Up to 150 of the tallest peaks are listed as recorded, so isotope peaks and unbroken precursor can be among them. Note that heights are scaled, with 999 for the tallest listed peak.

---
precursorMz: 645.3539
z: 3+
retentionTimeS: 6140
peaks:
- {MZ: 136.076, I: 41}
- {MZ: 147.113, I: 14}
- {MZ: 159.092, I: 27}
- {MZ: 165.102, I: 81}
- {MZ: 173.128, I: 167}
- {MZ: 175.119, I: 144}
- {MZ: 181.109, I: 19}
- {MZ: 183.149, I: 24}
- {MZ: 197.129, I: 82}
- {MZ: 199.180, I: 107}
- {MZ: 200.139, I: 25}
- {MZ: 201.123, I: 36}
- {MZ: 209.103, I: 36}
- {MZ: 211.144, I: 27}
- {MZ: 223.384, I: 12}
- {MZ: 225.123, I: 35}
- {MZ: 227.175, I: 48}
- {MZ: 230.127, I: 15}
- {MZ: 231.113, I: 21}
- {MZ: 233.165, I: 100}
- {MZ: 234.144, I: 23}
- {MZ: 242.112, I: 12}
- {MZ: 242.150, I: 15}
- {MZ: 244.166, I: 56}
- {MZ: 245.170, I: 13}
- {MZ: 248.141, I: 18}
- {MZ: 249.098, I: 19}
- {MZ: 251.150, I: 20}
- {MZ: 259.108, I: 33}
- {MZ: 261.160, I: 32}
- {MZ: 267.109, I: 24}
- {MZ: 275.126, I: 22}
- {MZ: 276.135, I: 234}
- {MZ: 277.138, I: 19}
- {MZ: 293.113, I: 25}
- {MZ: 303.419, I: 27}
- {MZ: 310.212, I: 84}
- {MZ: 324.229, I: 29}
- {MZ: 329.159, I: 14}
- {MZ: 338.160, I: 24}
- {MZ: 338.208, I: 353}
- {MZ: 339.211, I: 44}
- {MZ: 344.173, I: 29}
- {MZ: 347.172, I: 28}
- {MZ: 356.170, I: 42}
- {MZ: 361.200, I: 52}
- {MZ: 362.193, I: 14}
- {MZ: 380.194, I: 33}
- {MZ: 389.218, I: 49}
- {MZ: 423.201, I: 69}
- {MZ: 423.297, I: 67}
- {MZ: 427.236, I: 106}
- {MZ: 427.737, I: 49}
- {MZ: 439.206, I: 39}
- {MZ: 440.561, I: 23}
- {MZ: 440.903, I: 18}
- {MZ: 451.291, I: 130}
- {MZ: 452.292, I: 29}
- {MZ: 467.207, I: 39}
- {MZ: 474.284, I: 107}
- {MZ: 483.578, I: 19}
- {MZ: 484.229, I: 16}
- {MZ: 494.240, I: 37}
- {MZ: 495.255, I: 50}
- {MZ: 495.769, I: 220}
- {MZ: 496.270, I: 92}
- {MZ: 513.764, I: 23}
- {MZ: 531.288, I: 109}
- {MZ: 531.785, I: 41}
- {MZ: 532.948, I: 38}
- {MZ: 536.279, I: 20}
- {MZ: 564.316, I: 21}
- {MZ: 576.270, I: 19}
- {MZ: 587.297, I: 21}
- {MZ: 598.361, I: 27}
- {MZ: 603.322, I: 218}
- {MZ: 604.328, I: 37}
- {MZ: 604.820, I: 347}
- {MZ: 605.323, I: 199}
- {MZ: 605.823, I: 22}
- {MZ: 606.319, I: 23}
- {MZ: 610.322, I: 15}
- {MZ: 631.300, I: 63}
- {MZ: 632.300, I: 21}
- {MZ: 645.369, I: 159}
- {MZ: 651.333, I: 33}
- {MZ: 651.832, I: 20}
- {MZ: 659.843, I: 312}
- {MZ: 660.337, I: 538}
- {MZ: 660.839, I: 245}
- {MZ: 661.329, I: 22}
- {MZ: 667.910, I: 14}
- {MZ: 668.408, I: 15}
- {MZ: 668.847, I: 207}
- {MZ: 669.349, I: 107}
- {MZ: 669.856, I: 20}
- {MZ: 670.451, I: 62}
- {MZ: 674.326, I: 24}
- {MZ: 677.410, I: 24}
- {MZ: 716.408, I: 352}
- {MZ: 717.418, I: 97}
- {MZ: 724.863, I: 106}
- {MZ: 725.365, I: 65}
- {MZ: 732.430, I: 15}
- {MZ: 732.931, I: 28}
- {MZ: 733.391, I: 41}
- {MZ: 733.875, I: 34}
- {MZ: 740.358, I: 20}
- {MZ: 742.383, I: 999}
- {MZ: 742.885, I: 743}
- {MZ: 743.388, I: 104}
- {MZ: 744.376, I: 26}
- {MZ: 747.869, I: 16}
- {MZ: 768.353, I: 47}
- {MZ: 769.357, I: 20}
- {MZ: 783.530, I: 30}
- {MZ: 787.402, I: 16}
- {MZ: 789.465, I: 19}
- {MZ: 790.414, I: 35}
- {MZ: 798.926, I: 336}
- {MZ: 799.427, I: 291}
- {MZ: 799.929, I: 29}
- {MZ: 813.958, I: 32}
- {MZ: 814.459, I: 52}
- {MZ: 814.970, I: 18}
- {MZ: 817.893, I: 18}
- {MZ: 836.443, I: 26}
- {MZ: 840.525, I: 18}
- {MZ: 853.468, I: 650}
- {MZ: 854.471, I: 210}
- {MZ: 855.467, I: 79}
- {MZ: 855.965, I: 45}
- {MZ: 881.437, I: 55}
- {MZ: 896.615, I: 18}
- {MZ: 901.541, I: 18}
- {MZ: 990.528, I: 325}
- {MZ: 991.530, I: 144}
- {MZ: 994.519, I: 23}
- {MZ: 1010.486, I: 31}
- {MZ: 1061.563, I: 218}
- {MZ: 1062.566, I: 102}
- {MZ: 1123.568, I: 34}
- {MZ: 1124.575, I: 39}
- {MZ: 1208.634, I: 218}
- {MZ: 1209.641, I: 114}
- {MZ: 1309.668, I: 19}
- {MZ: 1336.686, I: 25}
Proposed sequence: [Gln->pyro-Glu]-QLLLFQFAHHLELWR
Confidence in the match: 99%
Mods: cyclisation to pyroglutamate on the N-terminus
Chemical formula: C95H136N24O20
Calculated mass: 1933.0363 Da
Error: +1.9 ppm
Intensity explained: 80%
Backbone bonds with an ion: 13 of 14
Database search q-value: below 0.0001
From protein: U3 small nucleolar RNA-associated protein 4 homolog (UTP4, Q969X6)
Observed mass: 1933.040 Da
Order not shown by the fragments: Q1-L2
Annotated peaks:
159.092 imm(W)
175.119 y1
181.109 internal AH-CO
197.129 a2
199.180 internal LL-CO
209.103 internal AH
225.123 b2
227.175 internal LL
233.165 internal LF-CO
248.141 internal FQ-CO
251.150 internal HL
261.160 internal LF
275.126 internal HH
276.135 internal FQ
277.138 internal FQ iso1
310.212 a3
338.208 b3
339.211 b3 iso1
344.173 y2-NH3
347.172 internal QFA
356.170 internal FAH
361.200 y2
380.194 internal HLE
389.218 internal LFQ
423.201 internal FQF
423.297 a4
427.236 y6++
427.737 y6++ iso1
451.291 b4
452.292 b4 iso1
474.284 y3
484.229 internal QFAH
494.240 internal FQFA
495.769 y7++
496.270 y7++ iso1
531.288 y8++
531.785 y8++ iso1
598.361 b5
603.322 y4
604.328 y4 iso1
604.820 y9++
605.323 y9++ iso1
605.823 y9++ iso2
606.319 y9++ iso3
659.843 y10-H2O++
660.337 y10-NH3++
660.839 y10-NH3++ iso1
668.847 y10++
669.349 y10++ iso1
669.856 y10++ iso2
716.408 y5
717.418 y5 iso1
733.875 y11-NH3++
742.383 y11++
742.885 y11++ iso1
743.388 y11++ iso2
790.414 y12-NH3++
798.926 y12++
799.427 y12++ iso1
799.929 y12++ iso2
836.443 y6-NH3
853.468 y6
854.471 y6 iso1
855.467 y6 iso2
990.528 y7
991.530 y7 iso1
1061.563 y8
1062.566 y8 iso1
1208.634 y9
1209.641 y9 iso1
1336.686 y10

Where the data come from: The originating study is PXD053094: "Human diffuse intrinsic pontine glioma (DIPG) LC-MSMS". Species: Homo sapiens. The sample: material: anti-Flag immunoprecipitate from whole-cell lysate; extract: Flag affinity pull-down, SDS-PAGE gel bands. The proteins had been digested by trypsin. Data were collected with HCD fragmentation on Q Exactive HF.